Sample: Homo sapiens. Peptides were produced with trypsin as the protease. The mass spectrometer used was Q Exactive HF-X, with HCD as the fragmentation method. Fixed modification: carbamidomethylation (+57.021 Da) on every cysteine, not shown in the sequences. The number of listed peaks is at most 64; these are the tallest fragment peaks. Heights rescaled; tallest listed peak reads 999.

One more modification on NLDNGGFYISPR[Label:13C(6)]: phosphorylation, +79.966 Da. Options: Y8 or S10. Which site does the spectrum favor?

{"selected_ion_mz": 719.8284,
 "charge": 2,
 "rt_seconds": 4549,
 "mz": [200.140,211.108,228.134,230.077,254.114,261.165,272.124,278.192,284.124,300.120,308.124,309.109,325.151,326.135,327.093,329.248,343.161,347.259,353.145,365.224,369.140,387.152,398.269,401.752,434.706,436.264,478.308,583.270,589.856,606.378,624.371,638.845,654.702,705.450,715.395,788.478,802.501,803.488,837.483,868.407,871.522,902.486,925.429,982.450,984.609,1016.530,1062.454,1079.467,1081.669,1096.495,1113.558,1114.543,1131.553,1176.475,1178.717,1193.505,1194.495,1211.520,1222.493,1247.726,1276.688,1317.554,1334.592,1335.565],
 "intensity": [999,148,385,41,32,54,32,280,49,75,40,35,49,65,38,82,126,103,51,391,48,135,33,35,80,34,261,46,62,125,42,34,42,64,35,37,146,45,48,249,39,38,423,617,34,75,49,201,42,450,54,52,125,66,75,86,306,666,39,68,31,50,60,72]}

What is seen for y3 at 365.224 and y4 at 478.308 fits Y8 and does not fit S10. The position is Y8, as in NLDNGGFY[Phospho]ISPR[Label:13C(6)].

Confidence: 0.99
Ion assignments:
200.140,a2
1211.520,y10
982.450,y8
1096.495,y9
925.429,y7
365.224,y3
228.134,b2
1194.495,y10-NH3
278.192,y2
478.308,y4
868.407,y6
1079.467,y9-NH3
211.108,b2-NH3
343.161,b3
1193.505,y10-H2O
434.706,y6^2
326.135,b3-NH3
261.165,y2-NH3
325.151,b3-H2O
230.077,int. DN